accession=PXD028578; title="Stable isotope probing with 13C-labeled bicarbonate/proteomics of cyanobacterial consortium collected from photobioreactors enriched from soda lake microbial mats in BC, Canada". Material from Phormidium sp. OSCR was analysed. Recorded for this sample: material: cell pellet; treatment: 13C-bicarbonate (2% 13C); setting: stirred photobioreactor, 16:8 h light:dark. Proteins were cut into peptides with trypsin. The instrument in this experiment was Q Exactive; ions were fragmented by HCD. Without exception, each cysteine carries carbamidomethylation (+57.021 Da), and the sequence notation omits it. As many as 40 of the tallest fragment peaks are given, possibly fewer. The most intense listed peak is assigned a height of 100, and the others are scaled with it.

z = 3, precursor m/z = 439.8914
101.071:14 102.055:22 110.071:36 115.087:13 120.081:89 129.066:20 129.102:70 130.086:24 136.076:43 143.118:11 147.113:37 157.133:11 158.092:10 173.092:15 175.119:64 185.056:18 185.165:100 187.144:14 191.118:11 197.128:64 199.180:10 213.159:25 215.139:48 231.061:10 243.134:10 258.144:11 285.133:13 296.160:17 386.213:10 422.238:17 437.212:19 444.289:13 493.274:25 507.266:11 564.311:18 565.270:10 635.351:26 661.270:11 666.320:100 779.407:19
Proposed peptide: QIFHEQQM[Oxidation]LK
Match probability: 60%
Competing matches: nothing close
Observed mass: 1316.652 Da
Marked peaks:
- a1, 101.07
- imm. E, 102.06
- imm. H, 110.07
- imm. F, 120.08
- y1-H2O, 129.10
- y1-NH3, 130.09
- y1, 147.11